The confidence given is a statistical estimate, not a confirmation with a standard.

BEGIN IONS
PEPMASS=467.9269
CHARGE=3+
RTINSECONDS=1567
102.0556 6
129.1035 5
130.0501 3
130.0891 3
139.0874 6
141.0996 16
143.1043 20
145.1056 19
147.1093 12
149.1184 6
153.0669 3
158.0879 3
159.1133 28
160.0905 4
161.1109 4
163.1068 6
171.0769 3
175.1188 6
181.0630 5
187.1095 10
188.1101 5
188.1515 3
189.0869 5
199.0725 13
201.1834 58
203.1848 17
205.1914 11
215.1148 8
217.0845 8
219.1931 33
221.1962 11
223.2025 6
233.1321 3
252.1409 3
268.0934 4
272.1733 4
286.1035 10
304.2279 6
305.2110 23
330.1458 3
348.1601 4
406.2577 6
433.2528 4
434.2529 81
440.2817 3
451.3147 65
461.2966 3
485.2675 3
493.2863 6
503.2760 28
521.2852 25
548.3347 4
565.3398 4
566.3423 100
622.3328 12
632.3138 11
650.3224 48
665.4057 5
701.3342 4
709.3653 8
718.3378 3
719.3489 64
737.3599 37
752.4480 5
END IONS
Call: [iTRAQ8plex]-ESESVDK[iTRAQ8plex] (confidence 0.99)
Modified residues: an iTRAQ 8-plex tag on the N-terminus and an iTRAQ 8-plex tag on K7
Molecular formula: C45[13C]14H100N14[15N]2O22
Monoisotopic mass: 1400.7608 Da
Mass error: -1.4 ppm
Explained intensity: 57%
Cleavages seen: 6 of 6
Species: Homo sapiens
Order not shown by the fragments: none
Fragment annotation: E immonium (102.06); cleaved tag (305.21); a1 (406.26); b1 (434.25); y1 (451.31); a2 (493.29); b2-H2O (503.28); b2 (521.29); y2-H2O (548.33); y2 (566.34); a3 (622.33); b3-H2O (632.31); b3 (650.32); y3 (665.41); a4 (709.37); b4-H2O (719.35); b4 (737.36); y4 (752.45)

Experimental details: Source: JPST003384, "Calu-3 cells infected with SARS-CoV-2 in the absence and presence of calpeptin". The sample was prepared from Homo sapiens. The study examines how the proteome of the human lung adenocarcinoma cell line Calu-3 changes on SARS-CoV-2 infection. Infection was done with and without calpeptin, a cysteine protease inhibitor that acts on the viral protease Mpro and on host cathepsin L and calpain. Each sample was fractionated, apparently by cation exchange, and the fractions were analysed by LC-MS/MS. Sample conditions: strain: Calu-3; material: cells. Proteolysis was carried out with trypsin. Spectra from TripleTOF 5600.